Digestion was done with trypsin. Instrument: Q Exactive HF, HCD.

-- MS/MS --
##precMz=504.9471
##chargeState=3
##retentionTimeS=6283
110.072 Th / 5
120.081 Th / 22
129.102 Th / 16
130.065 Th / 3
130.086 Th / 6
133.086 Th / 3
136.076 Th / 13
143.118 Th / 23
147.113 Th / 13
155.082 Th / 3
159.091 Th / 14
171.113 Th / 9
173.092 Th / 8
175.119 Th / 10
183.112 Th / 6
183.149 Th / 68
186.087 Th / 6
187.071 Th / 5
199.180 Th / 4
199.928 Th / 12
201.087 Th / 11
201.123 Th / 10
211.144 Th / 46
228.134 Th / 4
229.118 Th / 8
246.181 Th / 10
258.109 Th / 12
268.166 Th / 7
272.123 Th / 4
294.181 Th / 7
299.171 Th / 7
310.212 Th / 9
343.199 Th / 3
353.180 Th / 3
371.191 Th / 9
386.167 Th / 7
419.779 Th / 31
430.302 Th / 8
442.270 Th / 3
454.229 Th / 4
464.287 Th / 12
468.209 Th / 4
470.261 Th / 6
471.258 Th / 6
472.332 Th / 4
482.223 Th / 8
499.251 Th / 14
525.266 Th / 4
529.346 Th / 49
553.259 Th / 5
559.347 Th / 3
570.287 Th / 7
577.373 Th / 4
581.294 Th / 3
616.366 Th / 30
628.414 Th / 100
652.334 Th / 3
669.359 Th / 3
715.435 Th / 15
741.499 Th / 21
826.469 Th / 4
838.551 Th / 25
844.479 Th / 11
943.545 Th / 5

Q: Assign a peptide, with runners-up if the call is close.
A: AEANIAVEVGEALVK
Match confidence: 0.99

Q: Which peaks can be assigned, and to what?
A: 129.10 -> y1-H2O, 130.09 -> y1-NH3, 147.11 -> y1, 173.09 -> a2, 201.09 -> b2, 246.18 -> y2, 258.11 -> int(GEA), 272.12 -> b3, 299.17 -> int(ANI), 371.19 -> int(GEAL), 386.17 -> b4, 430.30 -> y4, 471.26 -> a5, 482.22 -> b5-NH3, 499.25 -> b5, 553.26 -> b6-NH3, 559.35 -> y5, 570.29 -> b6, 616.37 -> y6, 652.33 -> b7-NH3, 669.36 -> b7, 715.44 -> y7, 826.47 -> y8-H2O, 844.48 -> y8, 943.55 -> y9
Probably mixed in: GLPIVGAILR, charge 2, m/z 504.83; its peaks: 171.11 -> b2, 175.12 -> y1, 268.17 -> b3, 529.35 -> y5, 628.41 -> y6, 741.50 -> y7, 838.55 -> y8